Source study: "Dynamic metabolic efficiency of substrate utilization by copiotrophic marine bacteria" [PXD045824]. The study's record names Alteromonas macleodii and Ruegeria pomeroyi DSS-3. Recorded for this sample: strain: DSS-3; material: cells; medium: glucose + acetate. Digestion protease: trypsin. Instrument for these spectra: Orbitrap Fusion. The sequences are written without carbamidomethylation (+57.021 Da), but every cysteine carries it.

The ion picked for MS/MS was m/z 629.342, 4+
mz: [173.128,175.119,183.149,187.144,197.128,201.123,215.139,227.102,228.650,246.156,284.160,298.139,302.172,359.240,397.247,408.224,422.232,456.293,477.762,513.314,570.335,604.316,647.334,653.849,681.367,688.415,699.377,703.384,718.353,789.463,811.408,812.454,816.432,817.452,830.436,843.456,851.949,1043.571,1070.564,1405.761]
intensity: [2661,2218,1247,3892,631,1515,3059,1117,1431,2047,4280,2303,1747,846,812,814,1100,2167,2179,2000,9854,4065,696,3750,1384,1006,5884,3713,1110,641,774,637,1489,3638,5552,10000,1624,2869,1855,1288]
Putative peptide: MSGASGKVPAAIHVVPEALEGGPIAR
Estimated probability: 99%
Modified residues: none; Formula: C110H184N32O33S; Share of listed intensity explained: 51%; Backbone bonds with an ion: 14 of 25; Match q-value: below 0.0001; Protein match: Phosphogluconate dehydratase (edd, Q5LP20); Taxon: Ruegeria pomeroyi; Neutral mass: 2513.339 Da; Order not fixed by the main ion series: M1-V8, P9-I12, P16-E17
Peak identities: [(175.119, "y1"), (197.128, "internal-VP"), (227.102, "internal-PE"), (228.650, "y4 2+"), (246.156, "y2"), (298.139, "internal-PEA"), (359.240, "y3"), (456.293, "y4"), (513.314, "y5"), (570.335, "y6"), (604.316, "b13 2+"), (653.849, "b14 2+"), (681.367, "y7-H2O"), (699.377, "y7"), (703.384, "b15 2+"), (718.353, "b8"), (812.454, "y8"), (816.432, "b17 2+"), (851.949, "b18 2+"), (1070.564, "b12"), (1405.761, "b15")]